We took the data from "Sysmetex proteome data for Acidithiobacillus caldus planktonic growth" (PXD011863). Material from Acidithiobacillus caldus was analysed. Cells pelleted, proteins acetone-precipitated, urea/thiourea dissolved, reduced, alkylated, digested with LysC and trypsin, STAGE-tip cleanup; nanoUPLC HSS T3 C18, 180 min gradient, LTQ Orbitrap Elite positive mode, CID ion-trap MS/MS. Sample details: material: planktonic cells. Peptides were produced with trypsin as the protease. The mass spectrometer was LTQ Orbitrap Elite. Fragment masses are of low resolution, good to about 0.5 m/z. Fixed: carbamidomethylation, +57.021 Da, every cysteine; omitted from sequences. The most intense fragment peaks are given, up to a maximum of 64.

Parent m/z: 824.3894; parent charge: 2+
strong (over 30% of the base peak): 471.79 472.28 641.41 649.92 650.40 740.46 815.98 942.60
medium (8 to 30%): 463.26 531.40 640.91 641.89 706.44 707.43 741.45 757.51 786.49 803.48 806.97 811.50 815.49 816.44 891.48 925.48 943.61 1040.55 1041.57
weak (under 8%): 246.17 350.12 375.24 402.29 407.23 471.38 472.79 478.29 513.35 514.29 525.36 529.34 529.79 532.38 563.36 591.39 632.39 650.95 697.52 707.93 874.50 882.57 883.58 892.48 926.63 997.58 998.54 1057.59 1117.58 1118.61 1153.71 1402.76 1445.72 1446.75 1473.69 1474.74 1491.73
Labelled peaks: 246.17 = y(2); 402.29 = y(3); 531.40 = y(4); 757.51 = y(6); 942.60 = y(8); 471.79 = y(8) 2+; 1057.59 = y(9); 529.34 = y(9) 2+; 649.92 = y(11) 2+; 350.12 = b(3); 478.29 = b(4); 591.39 = b(5); 706.44 = b(6); 891.48 = b(8); 1117.58 = b(10); 1402.76 = b(12); 1473.69 = b(13); 513.35 = y(4)-H2O; 740.46 = y(6)-NH3; 811.50 = y(7)-NH3; 925.48 = y(8)-NH3; 1040.55 = y(9)-NH3; 1153.71 = y(10)-NH3; 640.91 = y(11)-H2O 2+; 803.48 = b(7)-NH3; 874.50 = b(8)-NH3; 563.36 = a(5); 1445.72 = a(13); 815.49 = p-H2O 2+; 532.38 = y(4) 13C; 741.45 = y(6)-NH3 13C; 892.48 = b(8) 13C; 926.63 = y(8)-NH3 13C; 943.61 = y(8) 13C; 1041.57 = y(9)-NH3 13C; 1118.61 = b(10) 13C; 1474.74 = b(13) 13C
Proposed peptide: AYDQIDNAPEERAR
Match confidence: 0.99
Mods: none; Molecular formula: C68H106N22O26; Calculated mass: 1646.7649 Da; Explained intensity: 64%; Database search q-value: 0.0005; Taxon: Acidithiobacillus caldus; Neutral mass: 1646.764 Da